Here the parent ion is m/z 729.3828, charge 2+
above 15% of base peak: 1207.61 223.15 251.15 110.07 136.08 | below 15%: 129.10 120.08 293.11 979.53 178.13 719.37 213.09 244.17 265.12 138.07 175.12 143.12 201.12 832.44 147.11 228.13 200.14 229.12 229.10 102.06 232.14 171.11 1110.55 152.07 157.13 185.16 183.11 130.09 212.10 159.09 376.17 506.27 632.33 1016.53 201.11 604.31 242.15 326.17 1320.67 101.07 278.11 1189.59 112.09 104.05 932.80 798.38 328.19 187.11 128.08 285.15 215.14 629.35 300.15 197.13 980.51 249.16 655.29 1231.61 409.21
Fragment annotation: y1 +R at 175.12, y2 +G at 232.14, y6 at 632.33, y7 +S at 719.37, y8 +L at 832.44, y9 +F at 979.53, y10 +M at 1110.55, y11 +P at 1207.61, y11^2 at 604.31, b2 +HL at 251.15, y11-H2O at 1189.59, a2 at 223.15, GL-CO internal at 143.12, GL internal at 171.11, LS-H2O internal at 183.11, LT-H2O internal at 197.13, PM-CO internal at 201.11, LS internal at 201.12, LT internal at 215.14, PM internal at 229.10, PMF internal at 376.17, Imm-E at 102.06, Imm-M at 104.05, Imm-H at 110.07, Imm-R-NH3 at 112.09, Imm-F at 120.08
Peptide matches:
1. HLPMFLSGLTEGR (0.99)
Modifications: none | Molecular formula: C65H104N18O18S | Error: +0.9 ppm | Share of listed intensity explained: 68% | Backbone bonds with an ion: 8 of 12 | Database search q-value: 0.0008 | Protein's organism: Pseudoramibacter alactolyticus | Precursor neutral mass: 1456.751 Da | Residues the ladder does not order: H1-L2, G8-E11

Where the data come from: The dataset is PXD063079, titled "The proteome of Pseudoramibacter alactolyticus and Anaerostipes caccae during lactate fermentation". Species listed for the study: Anaerostipes caccae and Pseudoramibacter alactolyticus. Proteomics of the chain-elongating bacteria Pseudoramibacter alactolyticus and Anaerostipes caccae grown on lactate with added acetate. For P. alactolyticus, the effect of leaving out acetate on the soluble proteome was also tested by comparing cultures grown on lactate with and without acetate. Digest: trypsin. Precursors were fragmented using HCD; instrument: Q Exactive.